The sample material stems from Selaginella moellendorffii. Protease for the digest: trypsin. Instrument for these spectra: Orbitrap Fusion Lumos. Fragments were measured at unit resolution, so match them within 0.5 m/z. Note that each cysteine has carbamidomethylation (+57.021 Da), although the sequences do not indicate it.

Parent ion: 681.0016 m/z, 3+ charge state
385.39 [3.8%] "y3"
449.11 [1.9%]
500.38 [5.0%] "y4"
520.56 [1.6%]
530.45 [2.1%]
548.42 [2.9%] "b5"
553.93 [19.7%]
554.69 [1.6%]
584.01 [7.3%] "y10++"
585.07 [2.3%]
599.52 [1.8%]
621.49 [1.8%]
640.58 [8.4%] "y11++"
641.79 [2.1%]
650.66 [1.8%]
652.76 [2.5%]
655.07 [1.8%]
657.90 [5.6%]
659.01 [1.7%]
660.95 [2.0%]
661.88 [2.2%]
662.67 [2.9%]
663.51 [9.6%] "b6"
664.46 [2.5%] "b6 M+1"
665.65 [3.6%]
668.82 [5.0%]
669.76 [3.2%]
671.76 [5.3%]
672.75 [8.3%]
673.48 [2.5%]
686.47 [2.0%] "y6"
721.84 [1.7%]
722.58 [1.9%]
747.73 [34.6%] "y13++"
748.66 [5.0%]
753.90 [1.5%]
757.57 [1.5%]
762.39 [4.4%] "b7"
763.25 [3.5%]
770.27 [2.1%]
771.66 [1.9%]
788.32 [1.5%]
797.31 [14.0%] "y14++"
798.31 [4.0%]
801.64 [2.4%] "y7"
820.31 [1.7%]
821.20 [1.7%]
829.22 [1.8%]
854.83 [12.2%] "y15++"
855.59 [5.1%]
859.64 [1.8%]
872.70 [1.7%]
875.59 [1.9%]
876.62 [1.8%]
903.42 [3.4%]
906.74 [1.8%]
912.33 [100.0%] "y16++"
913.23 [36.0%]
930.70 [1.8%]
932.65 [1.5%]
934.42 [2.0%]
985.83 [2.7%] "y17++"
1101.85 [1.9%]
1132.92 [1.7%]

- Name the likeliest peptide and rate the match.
  AFDDVDVIHVEDSVDPIR
Estimated confidence: 0.99

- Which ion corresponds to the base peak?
  For m/z 912.33, the assignment is y16++: the last 16 residues (DDVDVIHVEDSVDPIR), charge 2+.

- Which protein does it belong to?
  Obg-like ATPase 1 (SELMODRAFT_158442, D8SQ90), residues 131 to 148.

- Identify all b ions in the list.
  b5, b6 and b7.

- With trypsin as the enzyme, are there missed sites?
  No.